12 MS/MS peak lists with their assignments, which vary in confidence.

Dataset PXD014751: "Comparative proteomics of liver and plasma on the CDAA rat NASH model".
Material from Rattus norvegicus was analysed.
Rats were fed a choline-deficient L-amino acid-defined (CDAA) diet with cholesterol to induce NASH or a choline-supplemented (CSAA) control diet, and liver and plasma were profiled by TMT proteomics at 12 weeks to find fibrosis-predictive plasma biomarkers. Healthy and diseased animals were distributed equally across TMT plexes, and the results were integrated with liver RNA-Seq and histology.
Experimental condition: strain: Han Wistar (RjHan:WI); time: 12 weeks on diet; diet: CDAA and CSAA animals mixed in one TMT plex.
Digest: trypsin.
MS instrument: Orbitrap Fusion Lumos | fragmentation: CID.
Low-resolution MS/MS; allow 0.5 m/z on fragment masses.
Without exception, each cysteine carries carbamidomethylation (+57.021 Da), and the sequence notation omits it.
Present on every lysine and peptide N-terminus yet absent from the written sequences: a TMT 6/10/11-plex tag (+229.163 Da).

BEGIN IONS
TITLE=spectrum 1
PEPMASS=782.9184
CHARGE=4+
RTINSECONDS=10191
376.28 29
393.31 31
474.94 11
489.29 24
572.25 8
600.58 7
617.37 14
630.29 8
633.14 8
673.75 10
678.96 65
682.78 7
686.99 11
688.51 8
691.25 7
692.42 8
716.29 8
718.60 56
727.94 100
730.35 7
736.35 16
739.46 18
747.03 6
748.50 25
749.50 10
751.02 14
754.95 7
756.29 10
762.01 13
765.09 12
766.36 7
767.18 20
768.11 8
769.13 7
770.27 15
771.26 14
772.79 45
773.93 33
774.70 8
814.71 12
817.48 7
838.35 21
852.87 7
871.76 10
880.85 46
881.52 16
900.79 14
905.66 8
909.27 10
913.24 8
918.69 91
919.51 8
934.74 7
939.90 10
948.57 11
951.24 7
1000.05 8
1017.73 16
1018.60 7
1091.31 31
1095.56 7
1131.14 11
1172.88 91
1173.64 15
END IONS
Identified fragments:
- 376.28: y1
- 393.31: y5^2+
- 474.94: y6^2+
- 489.29: y2
- 617.37: y3
- 630.29: b9^2+
- 678.96: b16^3+
- 686.99: b10^2+
- 688.51: y4
- 730.35: a5
- 736.35: b11^2+
- 814.71: b19^3+
- 838.35: b20^3+
- 880.85: b21^3+
- 918.69: b22^3+
- 948.57: y6
- 1017.73: b16^2+
- 1091.31: b17^2+
- 1095.56: y7
- 1172.88: b18^2+
Likeliest peptide: TEALNHHNLLVCSVTDFYPAQIK (99%)
Modifications: only the fixed ones; Intensity explained: 46%; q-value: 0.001

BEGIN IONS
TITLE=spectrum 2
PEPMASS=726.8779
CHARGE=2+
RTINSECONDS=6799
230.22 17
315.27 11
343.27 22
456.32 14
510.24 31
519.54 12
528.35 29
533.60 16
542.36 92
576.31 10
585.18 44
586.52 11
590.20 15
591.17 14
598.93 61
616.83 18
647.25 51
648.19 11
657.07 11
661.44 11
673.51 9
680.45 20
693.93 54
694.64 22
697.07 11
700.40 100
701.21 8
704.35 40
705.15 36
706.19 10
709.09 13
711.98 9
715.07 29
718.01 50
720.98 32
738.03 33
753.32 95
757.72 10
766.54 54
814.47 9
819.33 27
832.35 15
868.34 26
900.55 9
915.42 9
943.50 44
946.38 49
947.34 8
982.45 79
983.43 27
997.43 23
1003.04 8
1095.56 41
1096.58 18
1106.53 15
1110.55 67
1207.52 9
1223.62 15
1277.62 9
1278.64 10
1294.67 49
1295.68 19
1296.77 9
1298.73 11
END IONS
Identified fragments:
- 315.27: a1
- 343.27: b1
- 456.32: b2
- 510.24: y4
- 700.40: b4
- 701.21: b4 isotope
- 718.01: prec-H2O^2+
- 753.32: y6
- 814.47: b5
- 868.34: y7
- 943.50: b6
- 997.43: y8
- 1106.53: b7
- 1110.55: y9
- 1207.52: b8
- 1278.64: b9
Likeliest peptide: LIEDNEYTAR (70%); else IIEDNEYTAR (25%)

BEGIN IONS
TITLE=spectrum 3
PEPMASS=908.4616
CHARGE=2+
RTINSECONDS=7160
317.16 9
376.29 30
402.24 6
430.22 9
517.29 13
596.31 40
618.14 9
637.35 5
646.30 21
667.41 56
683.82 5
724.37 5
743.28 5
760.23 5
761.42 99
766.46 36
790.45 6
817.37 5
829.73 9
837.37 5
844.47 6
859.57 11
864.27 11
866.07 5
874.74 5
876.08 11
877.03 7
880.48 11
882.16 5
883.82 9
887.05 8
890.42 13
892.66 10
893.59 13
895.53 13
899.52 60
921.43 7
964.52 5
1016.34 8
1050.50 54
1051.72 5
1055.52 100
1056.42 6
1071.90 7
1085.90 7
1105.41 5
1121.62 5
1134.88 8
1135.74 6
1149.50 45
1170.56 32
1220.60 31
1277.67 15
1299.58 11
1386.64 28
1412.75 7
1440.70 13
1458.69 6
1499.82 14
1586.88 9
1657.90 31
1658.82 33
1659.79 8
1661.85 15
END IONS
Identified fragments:
- 317.16: b1
- 376.29: y1
- 402.24: a2
- 430.22: b2
- 517.29: b3
- 596.31: y3
- 646.30: b4
- 667.41: y4
- 743.28: b5-H2O
- 761.42: b5
- 766.46: y5
- 895.53: y6
- 899.52: prec-H2O^2+
- 921.43: b6
- 1050.50: b7
- 1055.52: y7
- 1056.42: y7 isotope
- 1121.62: a8
- 1149.50: b8
- 1170.56: y8
- 1220.60: b9
- 1277.67: b10
- 1299.58: y9
- 1386.64: y10
- 1412.75: a11
- 1440.70: b11
- 1499.82: y11
Likeliest peptide: SLSEDCEVAGYK (99%)
Modifications: only the fixed ones; Intensity explained: 70%; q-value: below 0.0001

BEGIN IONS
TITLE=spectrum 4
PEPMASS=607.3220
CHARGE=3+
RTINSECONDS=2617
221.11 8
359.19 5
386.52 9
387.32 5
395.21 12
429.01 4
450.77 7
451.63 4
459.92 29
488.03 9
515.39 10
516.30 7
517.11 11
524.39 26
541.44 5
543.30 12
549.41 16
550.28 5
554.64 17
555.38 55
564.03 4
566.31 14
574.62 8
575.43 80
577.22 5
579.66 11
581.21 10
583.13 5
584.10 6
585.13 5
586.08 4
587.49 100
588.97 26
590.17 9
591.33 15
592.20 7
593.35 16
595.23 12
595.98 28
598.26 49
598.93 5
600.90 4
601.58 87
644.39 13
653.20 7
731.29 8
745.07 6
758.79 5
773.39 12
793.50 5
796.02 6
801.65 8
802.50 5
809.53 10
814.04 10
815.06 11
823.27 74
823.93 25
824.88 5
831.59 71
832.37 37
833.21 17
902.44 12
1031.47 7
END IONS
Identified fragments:
- 359.19: b1
- 395.21: y4^2+
- 450.77: y5-H2O^2+
- 459.92: y5^2+
- 488.03: y9^3+
- 515.39: b2
- 524.39: y6^2+
- 549.41: b9^3+
- 588.97: y7^2+
- 601.58: prec-H2O^3+
- 731.29: y9^2+
- 773.39: b4
- 823.27: b9^2+
- 902.44: b5
- 1031.47: b6
Likeliest peptide: EREEEEQKER (99%)
Modifications: only the fixed ones; Intensity explained: 30%; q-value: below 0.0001

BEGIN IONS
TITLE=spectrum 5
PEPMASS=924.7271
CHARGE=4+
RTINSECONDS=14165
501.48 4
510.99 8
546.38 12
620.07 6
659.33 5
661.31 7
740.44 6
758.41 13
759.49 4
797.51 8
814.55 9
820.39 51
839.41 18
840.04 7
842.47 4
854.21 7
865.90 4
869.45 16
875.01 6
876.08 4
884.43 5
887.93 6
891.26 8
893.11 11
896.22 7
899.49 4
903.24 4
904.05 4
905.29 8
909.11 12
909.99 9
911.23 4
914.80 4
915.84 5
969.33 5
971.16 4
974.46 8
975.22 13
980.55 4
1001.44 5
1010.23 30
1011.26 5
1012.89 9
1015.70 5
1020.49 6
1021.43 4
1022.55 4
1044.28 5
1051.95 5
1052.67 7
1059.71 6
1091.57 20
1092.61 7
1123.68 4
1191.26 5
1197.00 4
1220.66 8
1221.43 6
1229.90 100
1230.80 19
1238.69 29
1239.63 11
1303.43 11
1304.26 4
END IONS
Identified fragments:
- 501.48: b3
- 546.38: b9^2+ or y4-H2O
- 659.33: b5
- 661.31: y5
- 758.41: b6
- 759.49: b6 isotope
- 820.39: y22^3+
- 839.41: b14^2+
- 869.45: y23^3+
- 893.11: y24^3+
- 905.29: b7
- 909.11: y16-H2O^2+
- 974.46: y17^2+ or y26-H2O^3+
- 1010.23: y18^2+
- 1020.49: b8
- 1021.43: b8 isotope
- 1059.71: y19^2+
- 1091.57: b9
- 1092.61: b9 isotope
- 1123.68: y20^2+
- 1229.90: y22^2+
- 1238.69: b10
- 1239.63: b10 isotope
- 1303.43: y23^2+
Likeliest peptide: DGVGTVFDAFPDQVAIQLNDTHPALAIPELM[Oxidation]R (90%)
Modifications: oxidation on M31; Intensity explained: 62%; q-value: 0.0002

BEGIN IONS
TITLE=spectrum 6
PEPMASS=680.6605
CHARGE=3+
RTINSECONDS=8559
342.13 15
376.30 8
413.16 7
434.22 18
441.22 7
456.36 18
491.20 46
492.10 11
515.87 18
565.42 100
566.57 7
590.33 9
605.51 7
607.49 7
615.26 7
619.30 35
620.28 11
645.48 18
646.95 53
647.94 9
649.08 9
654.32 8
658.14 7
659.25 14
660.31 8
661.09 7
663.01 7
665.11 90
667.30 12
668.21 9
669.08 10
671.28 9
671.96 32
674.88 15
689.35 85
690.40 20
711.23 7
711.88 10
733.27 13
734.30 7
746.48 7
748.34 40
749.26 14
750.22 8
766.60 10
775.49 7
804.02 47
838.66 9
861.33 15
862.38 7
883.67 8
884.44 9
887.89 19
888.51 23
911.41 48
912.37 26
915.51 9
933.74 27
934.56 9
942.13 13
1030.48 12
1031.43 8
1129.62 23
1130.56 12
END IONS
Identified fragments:
- 434.22: y3
- 456.36: y7^2+
- 491.20: y4
- 492.10: y4 isotope
- 515.87: b7^2+
- 565.42: b8^2+
- 590.33: b3
- 619.30: y5
- 620.28: y5 isotope
- 646.95: b9^2+
- 671.28: b4-H2O
- 674.88: prec-H2O^3+
- 689.35: b4
- 690.40: b4 isotope
- 711.23: b10^2+
- 748.34: y6
- 749.26: y6 isotope
- 766.60: b11-H2O^2+
- 775.49: b11^2+
- 804.02: b12^2+
- 911.41: y7
- 912.37: y7 isotope
- 915.51: b6
- 933.74: b14^2+
- 1030.48: b7
- 1031.43: b7 isotope
- 1129.62: b8
- 1130.56: b8 isotope
Likeliest peptide: CISVPEDVYEQGCVR (99%)
Modifications: only the fixed ones; Intensity explained: 61%; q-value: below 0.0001

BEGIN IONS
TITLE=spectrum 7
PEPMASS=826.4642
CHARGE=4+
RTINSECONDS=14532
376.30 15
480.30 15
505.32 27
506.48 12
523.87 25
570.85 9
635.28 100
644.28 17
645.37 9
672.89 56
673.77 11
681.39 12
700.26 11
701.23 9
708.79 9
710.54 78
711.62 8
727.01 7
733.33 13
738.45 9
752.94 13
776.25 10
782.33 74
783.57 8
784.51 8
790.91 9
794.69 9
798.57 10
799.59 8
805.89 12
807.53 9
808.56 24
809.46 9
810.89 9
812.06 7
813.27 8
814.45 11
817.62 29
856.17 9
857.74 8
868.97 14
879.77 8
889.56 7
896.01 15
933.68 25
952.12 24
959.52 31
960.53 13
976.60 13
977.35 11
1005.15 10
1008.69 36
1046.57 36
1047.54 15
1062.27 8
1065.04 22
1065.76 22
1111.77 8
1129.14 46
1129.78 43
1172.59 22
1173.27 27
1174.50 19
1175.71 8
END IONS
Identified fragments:
- 376.30: y1
- 480.30: y6^2+
- 505.32: y2
- 506.48: y2 isotope
- 523.87: y7^2+
- 672.89: y13^3+
- 733.33: y4
- 784.51: b5
- 879.77: y11^2+
- 952.12: b13^2+
- 959.52: y6
- 960.53: y6 isotope
- 1008.69: y13^2+ or b14^2+
- 1046.57: y7
- 1047.54: y7 isotope
- 1065.04: b15^2+
- 1129.14: b16^2+
- 1172.59: b17^2+
Likeliest peptide: WLLAAAGVEFEEKLIQSPEDLEK (99%)
Modifications: only the fixed ones; Intensity explained: 35%; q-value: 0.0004

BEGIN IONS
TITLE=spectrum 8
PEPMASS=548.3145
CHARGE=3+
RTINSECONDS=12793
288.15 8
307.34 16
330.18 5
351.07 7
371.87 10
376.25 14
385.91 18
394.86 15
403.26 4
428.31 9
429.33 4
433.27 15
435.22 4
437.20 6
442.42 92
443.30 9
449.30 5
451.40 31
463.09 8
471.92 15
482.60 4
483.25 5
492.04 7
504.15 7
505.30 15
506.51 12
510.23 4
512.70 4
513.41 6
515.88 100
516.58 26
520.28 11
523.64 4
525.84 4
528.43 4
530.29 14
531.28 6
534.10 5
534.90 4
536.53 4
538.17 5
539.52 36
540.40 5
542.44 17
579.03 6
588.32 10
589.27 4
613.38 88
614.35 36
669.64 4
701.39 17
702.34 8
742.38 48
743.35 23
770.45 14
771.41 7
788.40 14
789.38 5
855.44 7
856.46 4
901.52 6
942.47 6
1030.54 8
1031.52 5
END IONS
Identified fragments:
- 288.15: y2
- 307.34: y5^2+
- 371.87: y6^2+
- 385.91: b6-H2O^2+
- 394.86: b6^2+
- 403.26: y3
- 428.31: y7^2+
- 442.42: b7-H2O^2+
- 451.40: b7^2+
- 471.92: y8^2+
- 515.88: b8^2+
- 528.43: y9^2+
- 542.44: prec-H2O^3+
- 588.32: b4
- 589.27: b4 isotope
- 613.38: y5
- 614.35: y5 isotope
- 701.39: b5
- 702.34: b5 isotope
- 742.38: y6
- 743.35: y6 isotope
- 770.45: b6-H2O
- 771.41: b6-H2O isotope
- 788.40: b6
- 789.38: b6 isotope
- 855.44: y7
- 856.46: y7 isotope
- 901.52: b7
- 942.47: y8
- 1030.54: b8
- 1031.52: b8 isotope
Likeliest peptide: GPGFLSIEPLDLR (99%)
Modifications: only the fixed ones; Intensity explained: 71%; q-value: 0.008

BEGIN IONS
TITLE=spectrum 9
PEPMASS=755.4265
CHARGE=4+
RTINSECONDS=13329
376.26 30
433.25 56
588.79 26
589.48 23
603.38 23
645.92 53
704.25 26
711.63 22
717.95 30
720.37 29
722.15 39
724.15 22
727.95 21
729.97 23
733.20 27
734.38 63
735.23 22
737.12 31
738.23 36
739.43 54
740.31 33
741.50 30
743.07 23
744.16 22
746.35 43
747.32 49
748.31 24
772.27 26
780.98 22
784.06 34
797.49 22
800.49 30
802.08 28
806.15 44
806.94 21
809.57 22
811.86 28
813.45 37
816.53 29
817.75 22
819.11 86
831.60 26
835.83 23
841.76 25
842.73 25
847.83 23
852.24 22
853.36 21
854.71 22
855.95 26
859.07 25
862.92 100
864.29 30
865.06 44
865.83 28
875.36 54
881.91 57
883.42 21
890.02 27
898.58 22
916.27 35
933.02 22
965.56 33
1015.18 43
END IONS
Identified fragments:
- 376.26: y1
- 433.25: y2
- 603.38: y4
- 704.25: y5
- 865.06: y16^2+
- 916.27: b16^2+
- 965.56: b17^2+
- 1015.18: b18^2+
Likeliest peptide: SGQSYLAAGLLQNQVAVVTGGATGIGK (90%)
Modifications: only the fixed ones; Intensity explained: 14%; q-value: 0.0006

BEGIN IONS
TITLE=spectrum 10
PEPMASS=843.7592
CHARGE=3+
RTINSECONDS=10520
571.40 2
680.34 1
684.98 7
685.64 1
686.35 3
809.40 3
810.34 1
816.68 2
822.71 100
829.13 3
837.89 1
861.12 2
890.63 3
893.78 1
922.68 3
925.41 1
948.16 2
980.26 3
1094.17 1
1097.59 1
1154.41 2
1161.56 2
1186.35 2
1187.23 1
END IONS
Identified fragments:
- 571.40: b3
- 684.98: y9^2+
- 686.35: b4
- 809.40: y6
- 810.34: y6 isotope
- 922.68: y14^2+
- 980.26: y15^2+
- 1161.56: b9
Likeliest peptide: LLDDAM[Oxidation]AADKSDEWFATR (90%)
Modifications: oxidation on M6; Intensity explained: 16%; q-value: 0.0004

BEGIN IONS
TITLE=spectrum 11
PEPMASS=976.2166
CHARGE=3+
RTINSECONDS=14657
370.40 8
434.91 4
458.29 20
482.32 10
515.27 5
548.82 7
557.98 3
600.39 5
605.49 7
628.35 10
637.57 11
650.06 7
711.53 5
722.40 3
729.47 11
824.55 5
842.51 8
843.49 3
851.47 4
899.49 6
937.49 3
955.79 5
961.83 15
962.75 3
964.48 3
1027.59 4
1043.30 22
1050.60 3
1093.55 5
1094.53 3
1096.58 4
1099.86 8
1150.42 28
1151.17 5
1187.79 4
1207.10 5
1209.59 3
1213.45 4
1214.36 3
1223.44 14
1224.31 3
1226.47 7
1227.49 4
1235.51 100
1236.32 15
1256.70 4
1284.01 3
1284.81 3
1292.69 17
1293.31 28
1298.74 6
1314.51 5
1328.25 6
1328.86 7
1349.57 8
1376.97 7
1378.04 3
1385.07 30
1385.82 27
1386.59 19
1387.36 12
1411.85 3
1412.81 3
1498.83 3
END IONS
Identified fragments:
- 370.40: y6^2+
- 434.91: y7^2+
- 458.29: b2
- 482.32: y4
- 515.27: b3
- 600.39: a4
- 628.35: b4
- 637.57: y10^2+
- 722.40: y6-NH3
- 729.47: b5
- 824.55: b6-H2O
- 842.51: b6
- 843.49: b6 isotope
- 851.47: y7-NH3
- 899.49: b7
- 1027.59: b8
- 1043.30: y18^2+
- 1096.58: b9-H2O
- 1099.86: y19^2+
- 1150.42: y20^2+
- 1223.44: b20^2+
- 1235.51: y22^2+
- 1256.70: y10-NH3
- 1292.69: y23^2+
- 1298.74: b11
- 1328.25: b22^2+
- 1376.97: b23^2+
- 1411.85: b12
- 1412.81: b12 isotope
- 1498.83: y12-NH3
Likeliest peptide: IDGITIGQSLAILEYLEETRPIPR (99%)
Modifications: only the fixed ones; Intensity explained: 56%; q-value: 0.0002

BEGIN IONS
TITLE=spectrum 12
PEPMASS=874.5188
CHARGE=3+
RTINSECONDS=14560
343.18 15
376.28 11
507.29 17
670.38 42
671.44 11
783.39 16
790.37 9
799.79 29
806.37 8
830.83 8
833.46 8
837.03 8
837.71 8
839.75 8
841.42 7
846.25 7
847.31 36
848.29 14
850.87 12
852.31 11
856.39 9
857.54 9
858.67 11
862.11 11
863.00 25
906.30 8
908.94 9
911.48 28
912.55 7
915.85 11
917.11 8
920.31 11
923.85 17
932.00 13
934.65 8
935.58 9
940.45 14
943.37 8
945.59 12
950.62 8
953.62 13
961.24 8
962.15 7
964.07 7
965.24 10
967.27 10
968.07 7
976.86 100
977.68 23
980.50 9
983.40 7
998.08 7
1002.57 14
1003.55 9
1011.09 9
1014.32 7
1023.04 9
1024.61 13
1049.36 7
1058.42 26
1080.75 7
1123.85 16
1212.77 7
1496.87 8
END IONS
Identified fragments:
- 343.18: b1
- 376.28: y1
- 507.29: y2
- 670.38: y3
- 671.44: y3 isotope
- 783.39: y4
- 799.79: b14^2+
- 847.31: b15-H2O^2+
- 856.39: b15^2+
- 911.48: y5
- 912.55: y5 isotope
- 915.85: y14^2+
- 920.31: b16^2+
- 976.86: b17^2+
- 1002.57: b8
- 1003.55: b8 isotope
- 1024.61: y6
- 1058.42: b18^2+
- 1123.85: b19^2+
- 1212.77: b10
- 1496.87: b13
Likeliest peptide: LPPGPTPLPIIGNTLQIYMK (99%)
Modifications: only the fixed ones; Intensity explained: 51%; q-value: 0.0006